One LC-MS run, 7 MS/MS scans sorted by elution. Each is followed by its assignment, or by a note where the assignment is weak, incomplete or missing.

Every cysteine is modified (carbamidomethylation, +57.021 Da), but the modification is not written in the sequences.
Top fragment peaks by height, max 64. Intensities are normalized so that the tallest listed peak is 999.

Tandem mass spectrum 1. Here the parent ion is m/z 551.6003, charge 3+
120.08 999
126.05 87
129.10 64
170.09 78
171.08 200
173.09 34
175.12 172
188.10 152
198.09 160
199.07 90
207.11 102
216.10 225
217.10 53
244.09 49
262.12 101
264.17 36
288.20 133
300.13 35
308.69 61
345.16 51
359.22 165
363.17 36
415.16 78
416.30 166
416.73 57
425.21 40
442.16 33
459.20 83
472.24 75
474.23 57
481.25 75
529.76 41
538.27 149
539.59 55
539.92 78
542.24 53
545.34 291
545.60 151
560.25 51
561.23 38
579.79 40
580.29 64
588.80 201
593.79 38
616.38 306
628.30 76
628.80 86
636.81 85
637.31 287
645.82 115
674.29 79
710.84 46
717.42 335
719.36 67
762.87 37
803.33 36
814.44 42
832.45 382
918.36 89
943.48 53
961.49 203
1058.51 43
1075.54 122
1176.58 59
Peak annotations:
ion	m/z
y1	175.12
y2	288.20
y3	416.30
y4	545.34
y5	616.38
y5++	308.69
y6	717.42
y6++	359.22
y7	832.45
y7++	416.73
y8	961.49
y8++	481.25
y9	1075.54
y9++	538.27
y10	1176.58
y10++	588.80
y11++	645.82
y12++	719.36
y13++	762.87
b2	216.10
b3	363.17
y4-H2O++	264.17
y7-H2O	814.44
y8-H2O	943.48
y8-H2O++	472.24
y9-NH3	1058.51
y9-NH3++	529.76
y10-H2O++	579.79
y11-H2O++	636.81
y11-NH3++	637.31
y12-NH3++	710.84
b2-H2O	198.09
b2-NH3	199.07
b3-H2O	345.16
b4-H2O	459.20
b5-H2O	560.25
b5-NH3	561.23
b6-H2O	674.29
b7-H2O	803.33
b8-H2O	918.36
a2	188.10
precursor-H2O+++	545.60
internal-TA	173.09
internal-NE	244.09
internal-FN	262.12
F immonium	120.08
Top hit: QSFNTNEDTAEKLR (0.99)
Modifications: none
Precursor error: -0.7 ppm
Backbone bonds with an ion: 13 of 13
Precursor neutral mass: 1651.779 Da
Order not fixed by the main ion series: none

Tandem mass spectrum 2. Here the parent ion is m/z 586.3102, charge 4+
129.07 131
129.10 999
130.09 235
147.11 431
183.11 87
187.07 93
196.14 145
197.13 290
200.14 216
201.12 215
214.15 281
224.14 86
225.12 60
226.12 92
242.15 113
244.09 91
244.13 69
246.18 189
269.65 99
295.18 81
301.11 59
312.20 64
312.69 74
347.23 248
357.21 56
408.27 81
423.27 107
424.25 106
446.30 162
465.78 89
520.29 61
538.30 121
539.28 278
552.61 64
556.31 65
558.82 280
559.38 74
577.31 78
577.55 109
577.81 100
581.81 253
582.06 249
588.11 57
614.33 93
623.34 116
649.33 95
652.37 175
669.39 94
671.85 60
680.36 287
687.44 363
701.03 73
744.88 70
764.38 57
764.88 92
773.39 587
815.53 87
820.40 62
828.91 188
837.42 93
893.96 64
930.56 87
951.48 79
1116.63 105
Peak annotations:
ion	m/z
y1	147.11
y2	246.18
y3	347.23
y4	446.30
y5	559.38
y7	687.44
y8	815.53
y8++	408.27
y9	930.56
y9++	465.78
y11	1116.63
y11++	558.82
y12++	623.34
y13++	680.36
y14++	744.88
y15++	773.39
y16++	837.42
y17++	893.96
y18++	951.48
y20+++	701.03
b2	242.15
b5	556.31
b6	669.39
y1-H2O	129.10
y1-NH3	130.09
y12-H2O++	614.33
y13-NH3++	671.85
y15-H2O++	764.38
y15-NH3++	764.88
y16-NH3++	828.91
b2-H2O	224.14
b2-NH3	225.12
b3-H2O	295.18
b4-H2O	423.27
b4-NH3	424.25
b5-H2O	538.30
b5-NH3	539.28
b5-H2O++	269.65
b6-NH3	652.37
a2	214.15
precursor-H2O++++	581.81
precursor-NH3++++	582.06
internal-GA	129.07
internal-VT-H2O	183.11
internal-GE	187.07
internal-AK	200.14
internal-VT	201.12
internal-EN	244.09
internal-KN[Deamidated]	244.13
internal-GEN	301.11
internal-KN[Deamidated]L	357.21
Top hit: QIAKN[Deamidated]LQGENEGEDKGAIVTVK (0.98)
Modifications: deamidation on N5
Precursor error: -0.4 ppm
Backbone bonds with an ion: 17 of 21
Taxon: Glycine max
Precursor neutral mass: 2341.212 Da
Order not fixed by the main ion series: Q1-I2, A3-K4, G12-E13, G16-A17

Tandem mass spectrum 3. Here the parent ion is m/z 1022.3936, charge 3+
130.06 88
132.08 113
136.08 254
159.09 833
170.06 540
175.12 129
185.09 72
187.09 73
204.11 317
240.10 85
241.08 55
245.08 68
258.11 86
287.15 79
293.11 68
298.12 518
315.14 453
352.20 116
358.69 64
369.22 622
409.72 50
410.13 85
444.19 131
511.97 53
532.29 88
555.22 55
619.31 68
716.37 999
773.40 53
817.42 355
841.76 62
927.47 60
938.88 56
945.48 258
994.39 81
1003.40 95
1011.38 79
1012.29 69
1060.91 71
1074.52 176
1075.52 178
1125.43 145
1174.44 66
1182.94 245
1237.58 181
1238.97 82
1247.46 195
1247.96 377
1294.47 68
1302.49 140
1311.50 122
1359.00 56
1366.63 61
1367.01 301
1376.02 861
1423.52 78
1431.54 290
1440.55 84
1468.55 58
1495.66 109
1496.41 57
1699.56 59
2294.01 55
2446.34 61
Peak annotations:
ion	m/z
y1	175.12
y3	369.22
y4	532.29
y5	619.31
y6	716.37
y6++	358.69
y7	817.42
y8	945.48
y9	1074.52
y10	1237.58
y11	1366.63
y12	1495.66
y15++	938.88
y16++	1003.40
y17++	1060.91
y18++	1125.43
y19++	1182.94
y20++	1247.46
y21++	1311.50
y22++	1376.02
b2	315.14
b3	444.19
b13	1699.56
y3-NH3	352.20
y8-H2O	927.47
y16-H2O++	994.39
y21-H2O++	1302.49
y22-H2O++	1367.01
y23-NH3++	1431.54
b2-NH3	298.12
b4-NH3	555.22
a2	287.15
internal-PS	185.09
internal-QE-H2O	240.10
internal-ED	245.08
internal-QE	258.11
internal-EY	293.11
Y immonium	136.08
W immonium	159.09
y9 isotope	1075.52
y20++ isotope	1247.96
Top hit: WQEQEDEDEDEDEEYEQTPSYPPR + a sodium ion in place of a proton (+21.982 Da) (site open) (0.90)
Taxon: Glycine max
Precursor neutral mass: 3064.159 Da

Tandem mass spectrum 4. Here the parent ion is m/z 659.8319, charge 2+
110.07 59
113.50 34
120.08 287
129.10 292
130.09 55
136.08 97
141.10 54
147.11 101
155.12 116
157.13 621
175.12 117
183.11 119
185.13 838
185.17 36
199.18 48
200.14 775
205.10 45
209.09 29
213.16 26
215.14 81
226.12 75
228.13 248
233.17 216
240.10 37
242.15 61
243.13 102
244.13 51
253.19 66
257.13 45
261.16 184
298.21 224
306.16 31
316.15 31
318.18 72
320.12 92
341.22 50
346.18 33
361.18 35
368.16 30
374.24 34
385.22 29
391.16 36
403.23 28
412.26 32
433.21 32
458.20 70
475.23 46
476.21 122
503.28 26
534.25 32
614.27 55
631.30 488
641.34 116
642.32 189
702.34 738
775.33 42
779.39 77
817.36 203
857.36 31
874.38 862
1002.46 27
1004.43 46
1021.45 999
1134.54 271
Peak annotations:
ion	m/z
y1	175.12
y2	306.16
y4	534.25
y5	631.30
y6	702.34
y7	817.36
y8	874.38
y9	1021.45
y10	1134.54
b2	185.13
b3	298.21
y5-NH3	614.27
y8-NH3	857.36
y9-NH3	1004.43
a2	157.13
internal-FG	205.10
internal-IFG	318.18
internal-FGD	320.12
internal-FGDA	391.16
internal-IFGD	433.21
F immonium	120.08
Top hit: AIIFGDAPNNMR (0.99)
Modifications: none
Precursor error: -0.5 ppm
Backbone bonds with an ion: 9 of 11
Taxon: Glycine max
Precursor neutral mass: 1317.649 Da
Order not fixed by the main ion series: A1-I2

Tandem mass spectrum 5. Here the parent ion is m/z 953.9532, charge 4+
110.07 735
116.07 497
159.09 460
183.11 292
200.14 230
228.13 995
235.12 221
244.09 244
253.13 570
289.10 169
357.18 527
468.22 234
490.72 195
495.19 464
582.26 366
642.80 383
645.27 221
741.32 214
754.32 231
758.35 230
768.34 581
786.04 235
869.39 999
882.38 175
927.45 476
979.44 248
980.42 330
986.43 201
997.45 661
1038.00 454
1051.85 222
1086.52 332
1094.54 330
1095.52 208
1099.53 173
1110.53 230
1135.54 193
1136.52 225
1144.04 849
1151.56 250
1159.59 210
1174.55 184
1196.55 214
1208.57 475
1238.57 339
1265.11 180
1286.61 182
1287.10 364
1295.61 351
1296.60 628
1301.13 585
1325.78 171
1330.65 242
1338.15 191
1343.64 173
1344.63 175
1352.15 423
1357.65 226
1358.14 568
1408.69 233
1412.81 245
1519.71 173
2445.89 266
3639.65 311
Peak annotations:
ion	m/z
y1	116.07
y2	253.13
y4	468.22
y5	582.26
y6	768.34
y7	869.39
y8	997.45
y9	1110.53
y18++	1038.00
y19++	1095.52
y20++	1144.04
y21++	1208.57
y22++	1265.11
y24++	1357.65
b2	228.13
b3	357.18
b5	645.27
b6	758.35
b8	986.43
b9	1099.53
b21++	1238.57
b23++	1295.61
b24++	1352.15
b25++	1408.69
y2-H2O	235.12
y8-H2O	979.44
y8-NH3	980.42
y27-NH3++	1519.71
b6-NH3	741.32
b24-NH3++	1343.64
a2	200.14
internal-NE	244.09
internal-CQ	289.10
H immonium	110.07
W immonium	159.09
y24++ isotope	1358.14
Top hit: LNECQLNNLNALEPDHRVESEGGLIQTWNSQHP (0.99)
Modifications: only the fixed ones
Precursor error: -3.6 ppm
Backbone bonds with an ion: 21 of 32
Taxon: Glycine max
Precursor neutral mass: 3811.784 Da
Order not fixed by the main ion series: L1-N2, C4-Q5, N10-A11, H16-E21, S30-Q31

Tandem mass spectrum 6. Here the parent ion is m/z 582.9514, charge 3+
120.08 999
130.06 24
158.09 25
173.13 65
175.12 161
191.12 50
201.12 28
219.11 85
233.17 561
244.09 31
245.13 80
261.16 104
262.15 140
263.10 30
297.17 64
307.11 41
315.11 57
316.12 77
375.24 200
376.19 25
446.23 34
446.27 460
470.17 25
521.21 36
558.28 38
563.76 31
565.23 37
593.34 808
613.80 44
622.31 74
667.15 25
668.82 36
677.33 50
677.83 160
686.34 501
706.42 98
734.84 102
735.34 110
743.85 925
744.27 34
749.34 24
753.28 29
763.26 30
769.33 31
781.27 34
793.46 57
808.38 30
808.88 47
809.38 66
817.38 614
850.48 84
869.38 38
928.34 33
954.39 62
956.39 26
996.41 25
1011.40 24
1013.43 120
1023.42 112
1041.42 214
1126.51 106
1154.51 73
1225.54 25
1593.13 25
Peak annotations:
ion	m/z
y1	175.12
y2	262.15
y3	375.24
y4	446.27
y5	593.34
y5++	297.17
y6	706.42
y7	793.46
y8	850.48
y10++	558.28
y11++	622.31
y12++	686.34
y13++	743.85
y14++	817.38
b2	261.16
b3	376.19
b8	954.39
b9	1041.42
b10	1154.51
y1-NH3	158.09
y2-NH3	245.13
y11-NH3++	613.80
y12-H2O++	677.33
y12-NH3++	677.83
y13-H2O++	734.84
y13-NH3++	735.34
y14-H2O++	808.38
y14-NH3++	808.88
b9-H2O	1023.42
a2	233.17
a9	1013.43
a10	1126.51
internal-SI-CO	173.13
internal-FA-CO	191.12
internal-SI	201.12
internal-FA	219.11
internal-DQ	244.09
internal-FD	263.10
F immonium	120.08
y14-NH3++ isotope	809.38
Top hit: LFDQQNEGSIFAISR with a sodium ion in place of a proton (+21.982 Da); the site is not settled (0.90)
Taxon: Glycine max
Precursor neutral mass: 1745.832 Da

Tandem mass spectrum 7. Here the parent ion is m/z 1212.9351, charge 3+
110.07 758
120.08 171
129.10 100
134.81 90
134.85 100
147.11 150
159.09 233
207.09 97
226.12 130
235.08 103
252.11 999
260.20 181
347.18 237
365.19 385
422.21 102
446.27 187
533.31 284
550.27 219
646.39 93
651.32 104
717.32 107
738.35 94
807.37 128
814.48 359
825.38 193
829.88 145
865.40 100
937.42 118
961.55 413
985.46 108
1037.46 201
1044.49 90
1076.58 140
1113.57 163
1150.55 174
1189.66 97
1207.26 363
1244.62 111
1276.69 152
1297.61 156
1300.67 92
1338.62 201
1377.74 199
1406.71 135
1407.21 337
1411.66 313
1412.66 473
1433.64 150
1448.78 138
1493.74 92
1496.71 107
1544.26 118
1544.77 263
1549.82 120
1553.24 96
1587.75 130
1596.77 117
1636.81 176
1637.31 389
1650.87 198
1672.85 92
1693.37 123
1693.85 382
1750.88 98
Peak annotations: no assignments
Top hit: no confident match
Precursor neutral mass: 3635.783 Da

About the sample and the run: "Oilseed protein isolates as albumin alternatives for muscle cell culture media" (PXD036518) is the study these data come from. The sample: organism: Glycine max; material: soybean protein isolate; extract: alkaline extraction, acid precipitation, soluble at pH 7.2, ultrafiltration 3 kDa. Peptides were produced with trypsin as the protease. Acquisition details: instrument Orbitrap Exploris 480, fragmentation HCD.